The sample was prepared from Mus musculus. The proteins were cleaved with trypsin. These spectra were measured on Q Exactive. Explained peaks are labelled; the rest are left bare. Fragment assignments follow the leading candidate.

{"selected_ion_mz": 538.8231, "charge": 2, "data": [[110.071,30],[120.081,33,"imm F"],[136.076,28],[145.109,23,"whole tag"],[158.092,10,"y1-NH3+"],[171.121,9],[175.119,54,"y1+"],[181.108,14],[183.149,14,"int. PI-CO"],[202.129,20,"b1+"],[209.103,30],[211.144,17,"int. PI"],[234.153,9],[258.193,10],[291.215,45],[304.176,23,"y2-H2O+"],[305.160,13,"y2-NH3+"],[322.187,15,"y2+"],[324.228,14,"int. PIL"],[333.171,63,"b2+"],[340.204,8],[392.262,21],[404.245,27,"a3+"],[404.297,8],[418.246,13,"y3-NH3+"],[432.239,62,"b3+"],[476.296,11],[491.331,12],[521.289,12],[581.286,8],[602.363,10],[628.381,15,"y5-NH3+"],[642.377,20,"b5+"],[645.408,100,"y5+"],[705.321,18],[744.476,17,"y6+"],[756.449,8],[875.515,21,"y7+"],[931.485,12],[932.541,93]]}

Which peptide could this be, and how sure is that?
1) (+144.10)-GMVPILFR (high, 99%)

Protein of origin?
Mitochondrial nicotinamide adenine dinucleotide transporter SLC25A51 (Slc25a51, Q5HZI9), residues 176 to 183.

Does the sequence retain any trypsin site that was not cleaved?
No missed cleavages.